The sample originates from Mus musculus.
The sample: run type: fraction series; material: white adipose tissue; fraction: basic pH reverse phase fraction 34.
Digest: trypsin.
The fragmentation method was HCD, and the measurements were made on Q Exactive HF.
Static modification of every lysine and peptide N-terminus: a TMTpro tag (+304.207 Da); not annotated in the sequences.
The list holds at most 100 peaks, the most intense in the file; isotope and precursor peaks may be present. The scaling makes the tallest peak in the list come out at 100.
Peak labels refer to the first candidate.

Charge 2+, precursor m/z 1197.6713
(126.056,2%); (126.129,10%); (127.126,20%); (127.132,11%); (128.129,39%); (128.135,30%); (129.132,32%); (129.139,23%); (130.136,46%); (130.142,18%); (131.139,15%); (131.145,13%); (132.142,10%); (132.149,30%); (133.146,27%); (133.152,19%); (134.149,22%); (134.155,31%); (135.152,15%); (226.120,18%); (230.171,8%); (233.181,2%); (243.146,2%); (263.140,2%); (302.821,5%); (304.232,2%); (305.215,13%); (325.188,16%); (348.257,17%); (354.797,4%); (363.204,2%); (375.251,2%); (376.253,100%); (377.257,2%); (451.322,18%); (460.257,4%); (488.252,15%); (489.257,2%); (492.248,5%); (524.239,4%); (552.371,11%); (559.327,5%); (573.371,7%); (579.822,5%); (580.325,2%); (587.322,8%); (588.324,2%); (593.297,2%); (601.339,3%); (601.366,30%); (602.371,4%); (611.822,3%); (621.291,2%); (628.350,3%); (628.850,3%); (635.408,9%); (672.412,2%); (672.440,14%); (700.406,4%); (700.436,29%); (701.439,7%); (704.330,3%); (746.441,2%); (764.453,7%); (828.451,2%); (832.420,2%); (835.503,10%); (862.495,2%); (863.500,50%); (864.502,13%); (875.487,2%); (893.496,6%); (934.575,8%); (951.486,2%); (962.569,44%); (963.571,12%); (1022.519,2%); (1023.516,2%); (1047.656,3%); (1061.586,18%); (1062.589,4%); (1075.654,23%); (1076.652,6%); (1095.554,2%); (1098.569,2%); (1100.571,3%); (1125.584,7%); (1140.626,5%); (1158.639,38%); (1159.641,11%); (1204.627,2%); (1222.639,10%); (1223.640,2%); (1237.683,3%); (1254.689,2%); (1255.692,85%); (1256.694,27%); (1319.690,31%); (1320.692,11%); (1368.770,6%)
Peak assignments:
* 451.322 = y1
* 552.371 = y2
* 828.451 = y4
* 1125.584 = y7
* 1222.639 = y8
* 611.822 = y8++
* 1319.690 = y9
* 376.253 = b1
* 601.366 = b3
* 700.436 = b4
* 863.500 = b5
* 962.569 = b6
* 1075.654 = b7
* 635.408 = y3-CH4SO
* 764.453 = y4-CH4SO
* 893.496 = y5-CH4SO
* 1061.586 = y7-CH4SO
* 1158.639 = y8-CH4SO
* 1204.627 = y8-H2O
* 579.822 = y8-CH4SO++
* 1255.692 = y9-CH4SO
* 1368.770 = y10-CH4SO
* 348.257 = a1
* 573.371 = a3
* 672.440 = a4
* 835.503 = a5
* 934.575 = a6
* 1047.656 = a7
* 226.120 = int(PQ)
* 263.140 = int(VY)
* 325.188 = int(PQV)
* 363.204 = int(PPPA)
* 488.252 = int(PQVY)
* 492.248 = int(PPPAE)
* 524.239 = int(PPAEE)
* 587.322 = int(PQVYV)
* 621.291 = int(PPPAEE)
* 700.406 = int(PQVYVL)
* 305.215 = cleaved tag
* 126.129 = reporter ion
* 127.126 = reporter ion
* 127.132 = reporter ion
* 128.129 = reporter ion
* 128.135 = reporter ion
* 129.132 = reporter ion
* 129.139 = reporter ion
* 130.136 = reporter ion
* 130.142 = reporter ion
* 131.139 = reporter ion
* 131.145 = reporter ion
* 132.142 = reporter ion
* 132.149 = reporter ion
* 133.146 = reporter ion
* 133.152 = reporter ion
* 134.149 = reporter ion
* 134.155 = reporter ion
* 135.152 = reporter ion
* 377.257 = b1 13C
* 489.257 = int(PQVY) 13C
* 580.325 = y8-CH4SO++ 13C
* 588.324 = int(PQVYV) 13C
* 602.371 = b3 13C
* 701.439 = b4 13C
* 864.502 = b5 13C
* 963.571 = b6 13C
* 1062.589 = y7-CH4SO 13C
* 1076.652 = b7 13C
* 1159.641 = y8-CH4SO 13C
* 1223.640 = y8 13C
* 1256.694 = y9-CH4SO 13C
* 1320.692 = y9 13C
Peptide: APQVYVLPPPAEEM(+15.99)TK (high, 99%)
Theoretical neutral mass: 2393.3162 Da
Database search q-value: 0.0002